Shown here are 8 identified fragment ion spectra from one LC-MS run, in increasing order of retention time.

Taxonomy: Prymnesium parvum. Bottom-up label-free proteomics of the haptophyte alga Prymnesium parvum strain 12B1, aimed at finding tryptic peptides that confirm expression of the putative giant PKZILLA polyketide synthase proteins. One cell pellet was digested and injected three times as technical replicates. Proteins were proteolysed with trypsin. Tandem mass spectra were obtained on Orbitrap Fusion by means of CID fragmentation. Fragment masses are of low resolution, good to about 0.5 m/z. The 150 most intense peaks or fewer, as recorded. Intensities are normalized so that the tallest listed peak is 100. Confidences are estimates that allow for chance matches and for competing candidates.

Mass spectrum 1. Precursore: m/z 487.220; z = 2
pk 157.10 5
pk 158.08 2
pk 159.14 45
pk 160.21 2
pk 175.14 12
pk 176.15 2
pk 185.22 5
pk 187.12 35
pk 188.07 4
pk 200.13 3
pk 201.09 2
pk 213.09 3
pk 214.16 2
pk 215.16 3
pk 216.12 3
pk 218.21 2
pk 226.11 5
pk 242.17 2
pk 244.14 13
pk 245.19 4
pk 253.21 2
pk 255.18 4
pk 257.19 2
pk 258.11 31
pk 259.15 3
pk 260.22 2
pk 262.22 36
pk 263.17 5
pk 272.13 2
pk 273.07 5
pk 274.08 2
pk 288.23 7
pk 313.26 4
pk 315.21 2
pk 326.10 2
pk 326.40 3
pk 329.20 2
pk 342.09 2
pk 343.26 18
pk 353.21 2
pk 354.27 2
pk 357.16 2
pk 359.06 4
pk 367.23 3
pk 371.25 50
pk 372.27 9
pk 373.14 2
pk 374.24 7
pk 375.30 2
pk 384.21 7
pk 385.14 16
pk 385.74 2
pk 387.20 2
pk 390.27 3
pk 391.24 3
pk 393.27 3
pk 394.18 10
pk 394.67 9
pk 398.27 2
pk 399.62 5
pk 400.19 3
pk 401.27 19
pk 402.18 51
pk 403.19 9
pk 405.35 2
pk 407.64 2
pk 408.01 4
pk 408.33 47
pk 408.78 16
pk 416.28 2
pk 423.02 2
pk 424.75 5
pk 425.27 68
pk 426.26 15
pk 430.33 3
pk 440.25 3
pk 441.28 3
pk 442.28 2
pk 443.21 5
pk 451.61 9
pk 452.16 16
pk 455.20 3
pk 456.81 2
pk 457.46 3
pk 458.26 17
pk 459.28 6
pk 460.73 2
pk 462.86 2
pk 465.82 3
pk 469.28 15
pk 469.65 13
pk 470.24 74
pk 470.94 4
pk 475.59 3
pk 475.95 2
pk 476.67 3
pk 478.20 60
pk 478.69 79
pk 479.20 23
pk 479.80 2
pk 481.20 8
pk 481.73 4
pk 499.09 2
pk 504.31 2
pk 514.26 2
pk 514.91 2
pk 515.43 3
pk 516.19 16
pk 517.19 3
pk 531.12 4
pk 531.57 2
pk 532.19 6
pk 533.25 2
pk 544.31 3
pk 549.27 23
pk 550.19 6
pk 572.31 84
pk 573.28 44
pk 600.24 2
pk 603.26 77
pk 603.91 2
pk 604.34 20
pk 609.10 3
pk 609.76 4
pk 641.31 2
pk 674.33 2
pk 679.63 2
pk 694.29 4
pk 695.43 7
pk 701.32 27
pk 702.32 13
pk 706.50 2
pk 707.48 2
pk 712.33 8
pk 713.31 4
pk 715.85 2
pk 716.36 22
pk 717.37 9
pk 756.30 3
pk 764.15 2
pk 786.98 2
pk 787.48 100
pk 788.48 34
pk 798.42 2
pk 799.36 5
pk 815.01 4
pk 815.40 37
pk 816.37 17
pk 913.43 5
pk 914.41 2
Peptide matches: {"ASNEFYSR": 0.99}
Backbone bonds with an ion: 6 of 7
Fragment ions:
* 157.10 = y1-H2O
* 159.14 = b2
* 175.14 = y1
* 244.14 = y2-H2O
* 255.18 = b3-H2O
* 262.22 = y2
* 273.07 = b3
* 384.21 = b4-H2O
* 385.14 = b4-NH3
* 402.18 = b4
* 403.19 = b4 iso1
* 408.33 = y6++
* 425.27 = y3
* 426.26 = y3 iso1
* 478.20 = precursor-H2O++
* 532.19 = b5-NH3
* 533.25 = b5-NH3 iso1
* 549.27 = b5
* 550.19 = b5 iso1
* 572.31 = y4
* 694.29 = b6-H2O
* 701.32 = y5
* 702.32 = y5 iso1
* 712.33 = b6
* 713.31 = b6 iso1
* 799.36 = b7
* 815.40 = y6
* 816.37 = y6 iso1

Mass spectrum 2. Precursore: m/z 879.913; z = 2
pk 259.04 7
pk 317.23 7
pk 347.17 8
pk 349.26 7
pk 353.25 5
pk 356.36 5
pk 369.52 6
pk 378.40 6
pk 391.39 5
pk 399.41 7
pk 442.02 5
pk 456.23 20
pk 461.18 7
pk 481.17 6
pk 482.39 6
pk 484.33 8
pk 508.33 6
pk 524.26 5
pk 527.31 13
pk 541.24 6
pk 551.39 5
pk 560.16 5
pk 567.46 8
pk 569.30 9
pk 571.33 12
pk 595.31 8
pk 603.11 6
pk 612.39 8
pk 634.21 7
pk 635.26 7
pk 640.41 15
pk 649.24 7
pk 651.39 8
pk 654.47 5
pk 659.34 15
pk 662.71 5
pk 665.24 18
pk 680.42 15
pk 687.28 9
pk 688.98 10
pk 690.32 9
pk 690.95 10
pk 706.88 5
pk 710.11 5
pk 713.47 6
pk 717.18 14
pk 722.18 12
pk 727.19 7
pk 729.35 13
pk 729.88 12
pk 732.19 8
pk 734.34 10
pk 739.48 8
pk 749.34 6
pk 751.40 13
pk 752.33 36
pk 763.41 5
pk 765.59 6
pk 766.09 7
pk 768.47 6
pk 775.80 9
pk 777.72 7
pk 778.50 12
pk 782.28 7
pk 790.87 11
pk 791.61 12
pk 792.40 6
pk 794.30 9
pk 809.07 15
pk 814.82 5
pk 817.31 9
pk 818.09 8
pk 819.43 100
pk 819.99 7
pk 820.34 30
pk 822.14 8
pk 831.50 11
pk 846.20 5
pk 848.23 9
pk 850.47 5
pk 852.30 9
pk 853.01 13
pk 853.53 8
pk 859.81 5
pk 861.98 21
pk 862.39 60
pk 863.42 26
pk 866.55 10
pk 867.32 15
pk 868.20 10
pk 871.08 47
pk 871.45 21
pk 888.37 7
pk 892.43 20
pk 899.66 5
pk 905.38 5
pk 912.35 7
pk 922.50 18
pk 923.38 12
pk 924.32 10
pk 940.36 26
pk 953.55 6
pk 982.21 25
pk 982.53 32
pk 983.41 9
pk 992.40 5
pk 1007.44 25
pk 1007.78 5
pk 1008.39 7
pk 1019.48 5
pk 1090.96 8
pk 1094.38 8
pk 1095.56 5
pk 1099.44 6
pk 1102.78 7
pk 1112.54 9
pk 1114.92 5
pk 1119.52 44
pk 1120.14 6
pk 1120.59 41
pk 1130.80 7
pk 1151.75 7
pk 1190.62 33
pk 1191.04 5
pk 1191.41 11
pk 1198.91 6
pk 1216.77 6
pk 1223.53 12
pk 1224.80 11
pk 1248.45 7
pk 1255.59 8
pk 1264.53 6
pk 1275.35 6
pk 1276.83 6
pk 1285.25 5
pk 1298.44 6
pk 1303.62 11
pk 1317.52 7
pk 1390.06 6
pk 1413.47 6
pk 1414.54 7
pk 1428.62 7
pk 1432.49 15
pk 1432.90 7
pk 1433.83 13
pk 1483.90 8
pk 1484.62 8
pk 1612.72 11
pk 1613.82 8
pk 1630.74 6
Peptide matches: {"AAAIELAHDDSFGNAEK": 0.99}
Backbone bonds with an ion: 12 of 16; Taxon: Prymnesium parvum
Fragment ions:
* 347.17 = y3
* 456.23 = b5
* 461.18 = y4
* 541.24 = a6
* 569.30 = b6
* 612.39 = a7
* 640.41 = b7
* 665.24 = y6
* 734.34 = y7-H2O
* 752.33 = y7
* 809.07 = y15++
* 867.32 = y8
* 868.20 = y8 iso1
* 871.08 = precursor-H2O++
* 892.43 = b9
* 982.53 = y9
* 983.41 = y9 iso1
* 1007.44 = b10
* 1094.38 = b11
* 1095.56 = b11 iso1
* 1119.52 = y10
* 1190.62 = y11
* 1223.53 = b12-H2O
* 1298.44 = b13
* 1303.62 = y12
* 1414.54 = y13-H2O
* 1432.49 = y13
* 1612.72 = b16
* 1613.82 = b16 iso1

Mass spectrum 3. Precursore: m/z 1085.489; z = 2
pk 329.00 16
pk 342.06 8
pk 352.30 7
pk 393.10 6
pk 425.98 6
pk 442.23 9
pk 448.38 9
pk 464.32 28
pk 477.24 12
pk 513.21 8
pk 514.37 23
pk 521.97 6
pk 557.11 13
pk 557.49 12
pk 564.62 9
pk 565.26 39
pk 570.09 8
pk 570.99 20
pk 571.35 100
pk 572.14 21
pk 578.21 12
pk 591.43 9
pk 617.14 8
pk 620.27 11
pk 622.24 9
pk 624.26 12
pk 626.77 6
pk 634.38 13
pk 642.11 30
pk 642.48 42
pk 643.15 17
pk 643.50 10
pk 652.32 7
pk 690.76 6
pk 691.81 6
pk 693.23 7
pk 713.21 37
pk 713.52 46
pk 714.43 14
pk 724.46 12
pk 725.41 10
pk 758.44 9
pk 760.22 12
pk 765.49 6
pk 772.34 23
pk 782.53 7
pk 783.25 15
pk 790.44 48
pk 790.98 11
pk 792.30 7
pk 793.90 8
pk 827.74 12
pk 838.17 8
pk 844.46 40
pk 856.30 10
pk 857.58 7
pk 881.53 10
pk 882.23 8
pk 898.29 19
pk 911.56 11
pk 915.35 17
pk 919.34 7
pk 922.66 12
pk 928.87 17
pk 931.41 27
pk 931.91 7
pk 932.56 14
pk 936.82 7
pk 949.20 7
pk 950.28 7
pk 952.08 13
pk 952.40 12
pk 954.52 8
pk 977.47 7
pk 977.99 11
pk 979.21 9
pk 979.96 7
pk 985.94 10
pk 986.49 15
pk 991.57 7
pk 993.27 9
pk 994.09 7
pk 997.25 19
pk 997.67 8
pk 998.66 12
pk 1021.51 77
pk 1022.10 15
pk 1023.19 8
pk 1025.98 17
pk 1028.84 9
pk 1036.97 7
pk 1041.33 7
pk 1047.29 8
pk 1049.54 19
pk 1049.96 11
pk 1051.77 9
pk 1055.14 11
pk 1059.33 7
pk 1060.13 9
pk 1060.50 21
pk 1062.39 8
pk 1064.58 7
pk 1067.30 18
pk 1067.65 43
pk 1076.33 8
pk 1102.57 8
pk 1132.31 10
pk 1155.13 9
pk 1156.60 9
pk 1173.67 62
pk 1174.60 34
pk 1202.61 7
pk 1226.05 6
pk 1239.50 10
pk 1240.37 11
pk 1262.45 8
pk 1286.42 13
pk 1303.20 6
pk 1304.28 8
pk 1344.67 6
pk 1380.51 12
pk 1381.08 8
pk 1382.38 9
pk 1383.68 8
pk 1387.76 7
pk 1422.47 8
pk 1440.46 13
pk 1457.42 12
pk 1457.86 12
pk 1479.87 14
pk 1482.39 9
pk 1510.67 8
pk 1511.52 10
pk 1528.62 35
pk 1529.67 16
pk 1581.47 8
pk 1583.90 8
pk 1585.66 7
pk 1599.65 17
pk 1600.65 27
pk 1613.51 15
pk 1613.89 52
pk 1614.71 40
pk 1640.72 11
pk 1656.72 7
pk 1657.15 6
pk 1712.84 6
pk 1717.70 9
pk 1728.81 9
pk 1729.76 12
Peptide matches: {"IAAGEDPEDVNQSMAAGPGANR": 0.99}
Backbone bonds with an ion: 11 of 21; Taxon: Prymnesium parvum
Fragment ions:
* 442.23 = b5
* 514.37 = y5
* 557.11 = b6
* 571.35 = y6
* 642.48 = y7
* 713.52 = y8
* 714.43 = y8 iso1
* 765.49 = b8-H2O
* 783.25 = b8
* 844.46 = y9
* 898.29 = b9
* 931.41 = y10
* 997.67 = b10
* 1156.60 = y12-NH3
* 1173.67 = y12
* 1174.60 = y12 iso1
* 1239.50 = b12
* 1387.76 = y14
* 1457.86 = b14
* 1510.67 = b15-H2O
* 1528.62 = b15
* 1529.67 = b15 iso1
* 1599.65 = b16
* 1613.89 = y16
* 1614.71 = y16 iso1
* 1656.72 = b17
* 1728.81 = y17

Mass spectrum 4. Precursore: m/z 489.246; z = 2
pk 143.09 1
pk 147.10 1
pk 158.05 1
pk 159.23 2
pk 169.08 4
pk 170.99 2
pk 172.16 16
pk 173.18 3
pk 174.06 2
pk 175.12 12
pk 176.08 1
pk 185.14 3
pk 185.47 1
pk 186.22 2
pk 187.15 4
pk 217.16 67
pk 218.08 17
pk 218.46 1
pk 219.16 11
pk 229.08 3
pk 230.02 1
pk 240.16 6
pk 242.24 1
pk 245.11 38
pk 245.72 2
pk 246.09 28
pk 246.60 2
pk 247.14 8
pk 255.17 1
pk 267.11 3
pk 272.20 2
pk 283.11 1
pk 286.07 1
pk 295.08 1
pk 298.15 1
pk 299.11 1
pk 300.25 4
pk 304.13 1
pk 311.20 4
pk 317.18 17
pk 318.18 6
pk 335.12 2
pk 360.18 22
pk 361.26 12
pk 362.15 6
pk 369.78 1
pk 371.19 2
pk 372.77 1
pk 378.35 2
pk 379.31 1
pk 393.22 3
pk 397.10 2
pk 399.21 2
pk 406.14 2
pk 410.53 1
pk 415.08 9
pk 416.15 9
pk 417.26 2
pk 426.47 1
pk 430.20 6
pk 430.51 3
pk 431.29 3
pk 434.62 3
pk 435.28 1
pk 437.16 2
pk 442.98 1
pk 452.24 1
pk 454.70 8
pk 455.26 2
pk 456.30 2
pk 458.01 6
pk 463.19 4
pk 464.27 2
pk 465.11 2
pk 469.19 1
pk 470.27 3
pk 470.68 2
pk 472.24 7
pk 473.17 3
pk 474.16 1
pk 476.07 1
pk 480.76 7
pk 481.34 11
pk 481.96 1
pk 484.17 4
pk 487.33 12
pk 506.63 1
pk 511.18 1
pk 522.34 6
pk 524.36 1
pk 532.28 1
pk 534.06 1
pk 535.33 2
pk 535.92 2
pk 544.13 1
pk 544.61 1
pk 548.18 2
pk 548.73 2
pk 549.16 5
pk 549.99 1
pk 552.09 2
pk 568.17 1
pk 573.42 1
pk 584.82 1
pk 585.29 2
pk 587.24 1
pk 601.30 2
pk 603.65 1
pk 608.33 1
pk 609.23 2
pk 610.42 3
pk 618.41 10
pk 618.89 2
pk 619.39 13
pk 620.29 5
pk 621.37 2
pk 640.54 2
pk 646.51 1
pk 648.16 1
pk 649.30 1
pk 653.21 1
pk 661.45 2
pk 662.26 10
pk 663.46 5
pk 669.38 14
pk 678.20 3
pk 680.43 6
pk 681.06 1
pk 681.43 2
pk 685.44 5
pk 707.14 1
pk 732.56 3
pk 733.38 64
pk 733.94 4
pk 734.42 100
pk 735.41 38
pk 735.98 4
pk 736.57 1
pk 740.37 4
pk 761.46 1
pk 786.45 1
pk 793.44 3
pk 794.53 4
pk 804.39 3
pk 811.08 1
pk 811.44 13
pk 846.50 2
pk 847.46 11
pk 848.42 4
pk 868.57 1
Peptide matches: {"MIDMGLAAR": 0.99}
Backbone bonds with an ion: 6 of 8; Taxon: Prymnesium parvum
Fragment ions:
* 175.12 = y1
* 217.16 = a2
* 245.11 = b2
* 317.18 = y3
* 360.18 = b3
* 430.20 = y4
* 470.27 = y5-NH3
* 548.18 = b5
* 618.41 = y6
* 733.38 = y7
* 846.50 = y8

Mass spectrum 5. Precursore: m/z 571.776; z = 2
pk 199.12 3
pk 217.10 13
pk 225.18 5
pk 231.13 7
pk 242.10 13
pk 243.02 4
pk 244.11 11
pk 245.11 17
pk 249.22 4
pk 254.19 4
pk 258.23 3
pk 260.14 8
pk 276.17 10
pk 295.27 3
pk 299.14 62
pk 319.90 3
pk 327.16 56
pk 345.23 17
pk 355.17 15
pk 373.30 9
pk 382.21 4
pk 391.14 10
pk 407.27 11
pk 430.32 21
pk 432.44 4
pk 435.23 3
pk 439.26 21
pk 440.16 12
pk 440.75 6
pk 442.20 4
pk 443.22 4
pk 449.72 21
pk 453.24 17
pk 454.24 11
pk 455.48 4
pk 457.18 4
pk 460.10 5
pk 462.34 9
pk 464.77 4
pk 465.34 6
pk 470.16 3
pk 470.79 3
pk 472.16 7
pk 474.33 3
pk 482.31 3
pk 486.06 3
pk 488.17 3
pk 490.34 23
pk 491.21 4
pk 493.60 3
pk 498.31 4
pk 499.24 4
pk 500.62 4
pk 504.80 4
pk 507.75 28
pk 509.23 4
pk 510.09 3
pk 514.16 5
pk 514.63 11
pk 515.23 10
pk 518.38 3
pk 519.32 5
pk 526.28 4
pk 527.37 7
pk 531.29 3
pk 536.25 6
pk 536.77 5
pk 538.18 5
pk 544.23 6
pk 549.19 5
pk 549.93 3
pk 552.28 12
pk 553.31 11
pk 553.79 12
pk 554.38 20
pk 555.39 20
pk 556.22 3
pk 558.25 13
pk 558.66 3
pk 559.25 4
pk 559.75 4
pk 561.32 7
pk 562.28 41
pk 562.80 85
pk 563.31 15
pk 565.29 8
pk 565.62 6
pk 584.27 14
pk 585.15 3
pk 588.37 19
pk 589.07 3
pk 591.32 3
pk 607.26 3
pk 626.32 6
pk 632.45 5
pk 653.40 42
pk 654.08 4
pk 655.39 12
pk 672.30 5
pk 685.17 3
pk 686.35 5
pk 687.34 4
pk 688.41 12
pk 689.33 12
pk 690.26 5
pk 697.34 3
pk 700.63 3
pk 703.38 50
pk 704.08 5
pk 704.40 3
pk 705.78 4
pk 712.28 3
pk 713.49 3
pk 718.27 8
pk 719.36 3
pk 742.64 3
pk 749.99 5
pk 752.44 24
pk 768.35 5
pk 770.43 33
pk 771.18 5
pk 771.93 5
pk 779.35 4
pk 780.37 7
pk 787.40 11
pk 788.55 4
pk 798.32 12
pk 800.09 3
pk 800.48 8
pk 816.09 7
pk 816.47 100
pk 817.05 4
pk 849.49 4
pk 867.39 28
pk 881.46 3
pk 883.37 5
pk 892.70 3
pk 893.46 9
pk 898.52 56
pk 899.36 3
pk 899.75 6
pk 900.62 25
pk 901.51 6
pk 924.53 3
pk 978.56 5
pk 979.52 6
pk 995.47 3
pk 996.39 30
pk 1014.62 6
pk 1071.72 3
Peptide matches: {"YYIDGWTPK": 0.99}
Backbone bonds with an ion: 8 of 8; Taxon: Prymnesium parvum
Fragment ions:
* 244.11 = y2
* 299.14 = a2
* 327.16 = b2
* 345.23 = y3
* 490.34 = y8++
* 531.29 = y4
* 562.80 = precursor-H2O++
* 584.27 = a5
* 588.37 = y5
* 686.35 = y6-NH3
* 703.38 = y6
* 780.37 = b6-H2O
* 798.32 = b6
* 816.47 = y7
* 881.46 = b7-H2O
* 979.52 = y8
* 996.39 = b8

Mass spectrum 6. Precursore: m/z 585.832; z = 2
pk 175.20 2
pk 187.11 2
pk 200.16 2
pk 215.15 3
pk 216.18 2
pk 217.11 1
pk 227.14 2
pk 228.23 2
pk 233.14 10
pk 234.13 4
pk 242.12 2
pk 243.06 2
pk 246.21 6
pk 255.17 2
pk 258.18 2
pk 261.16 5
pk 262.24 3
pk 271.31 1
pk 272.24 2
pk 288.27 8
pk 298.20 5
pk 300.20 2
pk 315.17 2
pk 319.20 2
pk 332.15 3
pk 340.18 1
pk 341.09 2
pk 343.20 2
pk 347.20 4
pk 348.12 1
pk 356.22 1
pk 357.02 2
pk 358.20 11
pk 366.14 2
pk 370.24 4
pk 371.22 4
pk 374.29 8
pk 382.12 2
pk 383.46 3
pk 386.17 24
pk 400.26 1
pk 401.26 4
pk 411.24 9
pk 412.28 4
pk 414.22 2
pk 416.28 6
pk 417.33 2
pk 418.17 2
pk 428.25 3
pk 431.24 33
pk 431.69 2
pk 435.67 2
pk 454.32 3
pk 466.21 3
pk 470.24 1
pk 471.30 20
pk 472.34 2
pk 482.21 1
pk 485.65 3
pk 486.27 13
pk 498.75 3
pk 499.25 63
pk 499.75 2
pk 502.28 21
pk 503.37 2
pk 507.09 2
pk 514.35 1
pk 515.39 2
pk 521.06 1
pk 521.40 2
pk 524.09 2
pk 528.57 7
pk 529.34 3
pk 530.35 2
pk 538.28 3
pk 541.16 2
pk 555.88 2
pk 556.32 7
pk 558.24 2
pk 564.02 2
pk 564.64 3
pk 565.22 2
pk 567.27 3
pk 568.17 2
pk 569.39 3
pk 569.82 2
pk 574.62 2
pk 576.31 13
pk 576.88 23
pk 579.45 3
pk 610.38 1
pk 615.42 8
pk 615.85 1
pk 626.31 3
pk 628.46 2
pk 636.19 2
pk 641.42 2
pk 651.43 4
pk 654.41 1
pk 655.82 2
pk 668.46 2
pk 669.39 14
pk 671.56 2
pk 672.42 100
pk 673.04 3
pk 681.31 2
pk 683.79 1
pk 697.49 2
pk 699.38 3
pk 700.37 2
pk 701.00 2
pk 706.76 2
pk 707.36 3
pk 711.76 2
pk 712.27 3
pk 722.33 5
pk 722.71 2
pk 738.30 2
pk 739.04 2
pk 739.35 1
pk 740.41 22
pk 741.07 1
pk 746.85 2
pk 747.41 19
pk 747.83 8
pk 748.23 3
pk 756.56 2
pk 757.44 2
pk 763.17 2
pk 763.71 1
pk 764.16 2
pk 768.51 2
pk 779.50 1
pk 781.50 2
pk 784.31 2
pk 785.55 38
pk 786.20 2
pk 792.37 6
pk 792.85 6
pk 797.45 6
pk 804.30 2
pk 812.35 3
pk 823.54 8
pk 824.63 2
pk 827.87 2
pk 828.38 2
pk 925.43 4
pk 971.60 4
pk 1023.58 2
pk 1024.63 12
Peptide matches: {"AGAWIGLAGQVK": 0.99}
Backbone bonds with an ion: 9 of 11; Taxon: Prymnesium parvum
Fragment ions:
* 200.16 = b3
* 228.23 = y2-H2O
* 246.21 = y2
* 358.20 = a4
* 374.29 = y3
* 386.17 = b4
* 431.24 = y4
* 471.30 = a5
* 486.27 = y9++
* 499.25 = b5
* 502.28 = y5
* 503.37 = y5 iso1
* 538.28 = b6-H2O
* 556.32 = b6
* 576.88 = precursor-H2O++
* 615.42 = y6
* 651.43 = b7-H2O
* 669.39 = b7
* 672.42 = y7
* 722.33 = b8-H2O
* 740.41 = b8
* 785.55 = y8
* 797.45 = b9
* 925.43 = b10
* 971.60 = y9
* 1024.63 = b11

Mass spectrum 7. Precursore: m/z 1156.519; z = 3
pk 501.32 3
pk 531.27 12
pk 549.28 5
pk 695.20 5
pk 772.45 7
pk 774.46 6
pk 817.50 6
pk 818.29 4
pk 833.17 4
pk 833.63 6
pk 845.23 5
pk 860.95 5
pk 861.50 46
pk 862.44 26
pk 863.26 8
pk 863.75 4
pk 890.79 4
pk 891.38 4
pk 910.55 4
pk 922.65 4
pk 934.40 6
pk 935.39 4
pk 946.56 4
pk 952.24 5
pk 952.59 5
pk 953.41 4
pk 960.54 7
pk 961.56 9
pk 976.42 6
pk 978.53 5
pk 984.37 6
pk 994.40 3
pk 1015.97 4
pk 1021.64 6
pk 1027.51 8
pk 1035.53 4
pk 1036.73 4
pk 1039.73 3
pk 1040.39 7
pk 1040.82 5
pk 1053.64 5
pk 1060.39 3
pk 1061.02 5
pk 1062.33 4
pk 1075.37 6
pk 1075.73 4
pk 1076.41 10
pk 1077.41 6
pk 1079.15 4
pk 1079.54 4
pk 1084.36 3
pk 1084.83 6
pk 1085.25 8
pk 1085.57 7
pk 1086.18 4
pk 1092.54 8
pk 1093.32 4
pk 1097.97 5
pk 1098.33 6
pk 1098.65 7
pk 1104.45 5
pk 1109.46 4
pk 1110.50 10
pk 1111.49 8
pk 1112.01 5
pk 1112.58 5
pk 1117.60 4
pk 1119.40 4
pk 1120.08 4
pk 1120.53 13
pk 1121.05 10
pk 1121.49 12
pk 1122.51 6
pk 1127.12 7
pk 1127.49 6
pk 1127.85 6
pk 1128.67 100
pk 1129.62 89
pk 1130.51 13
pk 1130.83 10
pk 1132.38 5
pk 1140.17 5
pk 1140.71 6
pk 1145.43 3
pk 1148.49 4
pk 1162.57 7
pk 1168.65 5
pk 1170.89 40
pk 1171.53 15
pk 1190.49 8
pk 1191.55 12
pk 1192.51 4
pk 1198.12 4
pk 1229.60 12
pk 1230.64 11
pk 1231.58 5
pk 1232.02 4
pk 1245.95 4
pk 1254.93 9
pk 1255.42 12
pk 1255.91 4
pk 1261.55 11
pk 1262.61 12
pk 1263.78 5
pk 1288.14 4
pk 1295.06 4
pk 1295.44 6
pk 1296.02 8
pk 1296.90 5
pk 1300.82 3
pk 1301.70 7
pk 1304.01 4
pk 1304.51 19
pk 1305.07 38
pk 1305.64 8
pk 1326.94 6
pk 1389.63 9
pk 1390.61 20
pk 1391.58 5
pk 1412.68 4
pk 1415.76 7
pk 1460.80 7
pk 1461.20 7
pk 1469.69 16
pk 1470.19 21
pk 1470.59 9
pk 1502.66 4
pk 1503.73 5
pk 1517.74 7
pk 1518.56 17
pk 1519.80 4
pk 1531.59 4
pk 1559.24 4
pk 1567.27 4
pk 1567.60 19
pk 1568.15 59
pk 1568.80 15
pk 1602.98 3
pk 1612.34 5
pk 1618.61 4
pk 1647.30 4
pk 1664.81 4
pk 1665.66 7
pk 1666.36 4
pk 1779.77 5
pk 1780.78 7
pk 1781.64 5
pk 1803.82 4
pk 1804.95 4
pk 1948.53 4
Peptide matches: {"MGMDLLREEDAQQFDGESDATPAVSKDPVSASA": 0.99}
Backbone bonds with an ion: 14 of 32
Fragment ions:
* 531.27 = y6
* 774.46 = y8
* 817.50 = b7
* 861.50 = y9
* 862.44 = y9 iso1
* 960.54 = y10
* 1110.50 = y12-H2O
* 1111.49 = y12-H2O iso1
* 1128.67 = y12
* 1129.62 = y12 iso1
* 1170.89 = b21++
* 1190.49 = b10
* 1229.60 = y13
* 1230.64 = y13 iso1
* 1254.93 = b23++
* 1261.55 = b11 or y25++
* 1304.51 = b24++
* 1389.63 = b12
* 1415.76 = y15
* 1502.66 = y16
* 1567.60 = b29++
* 1664.81 = b14
* 1779.77 = b15
* 1780.78 = b15 iso1
* 1803.82 = y19
* 1804.95 = y19 iso1

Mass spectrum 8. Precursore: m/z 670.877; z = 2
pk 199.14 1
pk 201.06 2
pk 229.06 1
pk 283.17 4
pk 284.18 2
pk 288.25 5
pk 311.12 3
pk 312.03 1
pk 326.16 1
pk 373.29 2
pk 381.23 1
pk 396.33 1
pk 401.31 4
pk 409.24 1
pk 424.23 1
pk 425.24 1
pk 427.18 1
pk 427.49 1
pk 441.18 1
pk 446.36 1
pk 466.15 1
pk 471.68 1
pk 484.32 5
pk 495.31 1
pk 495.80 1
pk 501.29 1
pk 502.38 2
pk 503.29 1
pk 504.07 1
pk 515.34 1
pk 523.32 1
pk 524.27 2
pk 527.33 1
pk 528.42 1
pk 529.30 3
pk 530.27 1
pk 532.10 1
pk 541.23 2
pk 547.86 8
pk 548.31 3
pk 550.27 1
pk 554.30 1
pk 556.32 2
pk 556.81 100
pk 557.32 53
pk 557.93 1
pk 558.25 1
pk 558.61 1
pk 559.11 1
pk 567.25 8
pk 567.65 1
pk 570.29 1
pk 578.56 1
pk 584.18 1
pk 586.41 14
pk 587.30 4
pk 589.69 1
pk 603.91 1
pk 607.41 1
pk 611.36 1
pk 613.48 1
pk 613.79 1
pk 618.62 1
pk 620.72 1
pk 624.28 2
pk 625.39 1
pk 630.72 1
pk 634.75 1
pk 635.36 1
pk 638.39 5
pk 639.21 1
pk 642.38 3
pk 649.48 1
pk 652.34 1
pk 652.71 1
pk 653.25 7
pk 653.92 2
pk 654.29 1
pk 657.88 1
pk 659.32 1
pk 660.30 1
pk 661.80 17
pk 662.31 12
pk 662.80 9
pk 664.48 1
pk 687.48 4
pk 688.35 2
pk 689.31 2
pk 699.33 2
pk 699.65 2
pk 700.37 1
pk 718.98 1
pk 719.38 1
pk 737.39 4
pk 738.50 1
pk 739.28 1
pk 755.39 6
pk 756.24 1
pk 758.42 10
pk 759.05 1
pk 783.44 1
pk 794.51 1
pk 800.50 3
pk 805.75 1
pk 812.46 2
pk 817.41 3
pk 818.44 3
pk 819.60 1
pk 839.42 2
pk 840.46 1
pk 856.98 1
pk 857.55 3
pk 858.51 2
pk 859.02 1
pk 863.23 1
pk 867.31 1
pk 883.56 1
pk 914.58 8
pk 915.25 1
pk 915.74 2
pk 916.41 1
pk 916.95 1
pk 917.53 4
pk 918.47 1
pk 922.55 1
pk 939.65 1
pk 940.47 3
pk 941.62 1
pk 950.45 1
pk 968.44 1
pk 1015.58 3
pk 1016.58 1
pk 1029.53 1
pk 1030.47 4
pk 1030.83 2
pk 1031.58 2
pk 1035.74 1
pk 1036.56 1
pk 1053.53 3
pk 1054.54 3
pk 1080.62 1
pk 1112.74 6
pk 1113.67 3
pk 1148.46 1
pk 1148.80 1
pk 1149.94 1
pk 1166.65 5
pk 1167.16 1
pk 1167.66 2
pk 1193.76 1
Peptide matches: {"DLPTGGTLGQLLR": 0.99}
Backbone bonds with an ion: 11 of 12; Taxon: Prymnesium parvum
Fragment ions:
* 288.25 = y2
* 401.31 = y3
* 484.32 = b5
* 529.30 = y4
* 530.27 = y4 iso1
* 547.86 = y11-H2O++
* 556.81 = y11++
* 586.41 = y5
* 587.30 = y5 iso1
* 642.38 = b7
* 661.80 = precursor-H2O++
* 737.39 = b8-H2O
* 738.50 = b8-H2O iso1
* 755.39 = b8
* 756.24 = b8 iso1
* 800.50 = y7
* 857.55 = y8
* 858.51 = y8 iso1
* 914.58 = y9
* 940.47 = b10
* 941.62 = b10 iso1
* 1015.58 = y10
* 1016.58 = y10 iso1
* 1053.53 = b11
* 1112.74 = y11
* 1113.67 = y11 iso1
* 1166.65 = b12